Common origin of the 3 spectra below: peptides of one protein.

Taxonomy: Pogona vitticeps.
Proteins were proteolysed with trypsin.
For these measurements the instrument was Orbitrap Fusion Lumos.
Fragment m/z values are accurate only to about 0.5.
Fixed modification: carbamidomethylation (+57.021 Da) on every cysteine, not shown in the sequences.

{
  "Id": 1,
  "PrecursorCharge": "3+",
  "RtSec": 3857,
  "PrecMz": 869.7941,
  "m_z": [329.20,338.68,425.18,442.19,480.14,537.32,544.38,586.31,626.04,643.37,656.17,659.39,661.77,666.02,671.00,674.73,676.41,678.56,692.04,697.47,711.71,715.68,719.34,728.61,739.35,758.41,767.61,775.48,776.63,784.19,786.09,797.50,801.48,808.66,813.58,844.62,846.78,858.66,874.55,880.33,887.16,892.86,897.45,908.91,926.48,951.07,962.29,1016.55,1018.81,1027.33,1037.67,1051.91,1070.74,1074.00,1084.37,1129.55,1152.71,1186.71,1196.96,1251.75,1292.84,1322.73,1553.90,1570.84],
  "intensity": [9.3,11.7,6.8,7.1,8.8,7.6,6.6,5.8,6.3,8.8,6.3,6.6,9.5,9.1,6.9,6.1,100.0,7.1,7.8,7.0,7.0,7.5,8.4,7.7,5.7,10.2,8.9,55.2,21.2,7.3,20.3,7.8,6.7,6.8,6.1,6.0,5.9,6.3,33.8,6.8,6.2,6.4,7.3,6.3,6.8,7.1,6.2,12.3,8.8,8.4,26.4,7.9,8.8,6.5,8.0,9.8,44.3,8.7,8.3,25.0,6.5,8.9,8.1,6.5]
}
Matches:
1) QSLLLEEKENTAVDYVVPVFTGR (confident)
Identified fragments: y4 480.14; y6 676.41; y6++ 338.68; y7 775.48; y8 874.55; y9 1037.67; y10 1152.71; y11 1251.75; y12 1322.73; y12++ 661.77; y18++ 1027.33; y21++ 1196.96; b3 329.20; b4 442.19; b7 813.58; b9 1070.74; b11++ 643.37; b13++ 728.61; b14 1570.84; b14++ 786.09; y6-NH3 659.39; y7-NH3 758.41; b4-NH3 425.18; b5-H2O 537.32; b13-H2O++ 719.34; b20-H2O++ or b20-NH3++ 1129.55; y7 iso1 776.63

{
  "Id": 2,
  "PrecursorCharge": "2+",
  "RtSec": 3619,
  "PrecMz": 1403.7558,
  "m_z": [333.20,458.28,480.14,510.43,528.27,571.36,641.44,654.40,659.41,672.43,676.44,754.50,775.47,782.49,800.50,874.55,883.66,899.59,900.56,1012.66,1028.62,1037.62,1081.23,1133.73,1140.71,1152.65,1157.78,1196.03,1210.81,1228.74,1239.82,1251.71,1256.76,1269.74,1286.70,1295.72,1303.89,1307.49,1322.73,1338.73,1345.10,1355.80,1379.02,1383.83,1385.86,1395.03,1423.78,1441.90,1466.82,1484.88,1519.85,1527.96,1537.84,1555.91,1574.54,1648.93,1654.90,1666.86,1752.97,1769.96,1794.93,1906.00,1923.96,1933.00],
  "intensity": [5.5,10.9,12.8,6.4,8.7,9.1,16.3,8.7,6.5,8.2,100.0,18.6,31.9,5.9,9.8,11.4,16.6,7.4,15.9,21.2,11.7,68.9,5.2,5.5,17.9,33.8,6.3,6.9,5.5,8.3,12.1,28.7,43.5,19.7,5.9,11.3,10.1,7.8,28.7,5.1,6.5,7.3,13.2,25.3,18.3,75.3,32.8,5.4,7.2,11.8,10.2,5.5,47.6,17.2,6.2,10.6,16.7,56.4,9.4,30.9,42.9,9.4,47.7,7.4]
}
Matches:
1) AKQSLLLEEKENTAVDYVVPVFTGR (confident)
Identified fragments: y3 333.20; y4 480.14; y6 676.44; y7 775.47; y8 874.55; y9 1037.62; y10 1152.65; y12 1322.73; y13 1423.78; y14 1537.84; y15 1666.86; y16 1794.93; y17 1923.96; b5 528.27; b6 641.44; b7 754.50; b8 883.66; b9 1012.66; b10 1140.71; b11 1269.74; b12 1383.83; b13 1484.88; b14 1555.91; b15 1654.90; b16 1769.96; b17 1933.00; y6-NH3 659.41; y14-H2O 1519.85; y15-H2O 1648.93; y17-H2O 1906.00; b5-H2O 510.43; b13-H2O 1466.82; b16-NH3 1752.97; a12 1355.80; a14 1527.96; y11 or b11-H2O 1251.71; p-H2O++ 1395.03

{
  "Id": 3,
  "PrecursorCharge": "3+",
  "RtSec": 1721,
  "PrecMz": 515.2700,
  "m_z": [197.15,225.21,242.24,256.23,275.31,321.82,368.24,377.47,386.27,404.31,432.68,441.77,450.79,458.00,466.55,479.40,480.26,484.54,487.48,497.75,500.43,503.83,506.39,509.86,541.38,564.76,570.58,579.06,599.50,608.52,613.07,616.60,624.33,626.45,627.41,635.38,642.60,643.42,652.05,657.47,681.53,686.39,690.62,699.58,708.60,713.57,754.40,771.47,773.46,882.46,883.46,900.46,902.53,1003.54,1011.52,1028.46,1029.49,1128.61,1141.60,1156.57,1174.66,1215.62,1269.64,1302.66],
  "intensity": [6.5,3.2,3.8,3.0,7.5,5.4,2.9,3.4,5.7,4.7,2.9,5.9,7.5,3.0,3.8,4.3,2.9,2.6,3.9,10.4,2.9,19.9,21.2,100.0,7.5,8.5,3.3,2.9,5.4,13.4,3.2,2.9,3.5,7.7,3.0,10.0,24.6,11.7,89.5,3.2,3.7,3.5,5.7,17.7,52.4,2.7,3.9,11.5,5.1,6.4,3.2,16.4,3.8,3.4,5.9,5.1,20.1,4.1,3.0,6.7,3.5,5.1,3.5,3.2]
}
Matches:
1) KISSVEEETHEKK (confident)
Identified fragments: y2 275.31; y3 404.31; y4 541.38; y5++ 321.82; y6 771.47; y7 900.46; y7++ 450.79; y8 1029.49; y9 1128.61; y9++ 564.76; y10 1215.62; y10++ 608.52; y11 1302.66; y11++ 652.05; y12++ 708.60; b2 242.24; b7 773.46; b8 902.53; b9 1003.54; b11 1269.64; b11++ 635.38; y6-NH3 754.40; y7-H2O 882.46; y8-H2O 1011.52; y8-H2O++ 506.39; b2-NH3 225.21; b12++ or y12-H2O++ 699.58

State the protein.
Myomesin-1 isoform X1 (MYOM1, A0ABM5GB75).